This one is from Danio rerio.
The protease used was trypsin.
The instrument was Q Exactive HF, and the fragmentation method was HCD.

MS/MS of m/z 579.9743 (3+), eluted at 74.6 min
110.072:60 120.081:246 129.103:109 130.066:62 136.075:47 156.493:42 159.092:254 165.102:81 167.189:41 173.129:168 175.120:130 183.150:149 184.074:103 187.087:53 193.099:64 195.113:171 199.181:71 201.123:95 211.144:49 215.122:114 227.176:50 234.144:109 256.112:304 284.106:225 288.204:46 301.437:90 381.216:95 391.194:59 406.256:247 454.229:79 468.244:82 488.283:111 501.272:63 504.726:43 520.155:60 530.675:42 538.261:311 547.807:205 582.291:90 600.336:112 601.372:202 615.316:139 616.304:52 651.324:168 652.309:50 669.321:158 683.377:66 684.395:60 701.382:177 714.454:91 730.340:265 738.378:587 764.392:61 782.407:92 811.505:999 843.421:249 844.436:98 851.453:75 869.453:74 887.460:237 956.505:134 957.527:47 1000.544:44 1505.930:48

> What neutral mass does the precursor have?
Applying (m/z − 1.00728) × 3 yields 1736.901 Da.

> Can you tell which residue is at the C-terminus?
Lysine (K).

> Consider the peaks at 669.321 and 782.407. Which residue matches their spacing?
gap=113.086; residue=leucine or isoleucine (L/I); residue mass=113.084

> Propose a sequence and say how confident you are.
1. NPELQSLLLDSFFSK, 99%

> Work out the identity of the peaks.
* 120.081 = imm. F
* 129.103 = y1-18
* 234.144 = y2
* 381.216 = y3
* 454.229 = b4
* 582.291 = b5
* 615.316 = y5
* 669.321 = b6
* 730.340 = y6
* 764.392 = b7-18
* 782.407 = b7
* 843.421 = y7
* 869.453 = precursor^2
* 956.505 = y8
Probably co-isolated: KGTDVVTWISIFSER, 3+, precursor 579.98. Ions: y1 175.120, y3 391.194, y4 538.261, b6 600.336, b7 701.382, y6 738.378, b8 887.460, b9 1000.544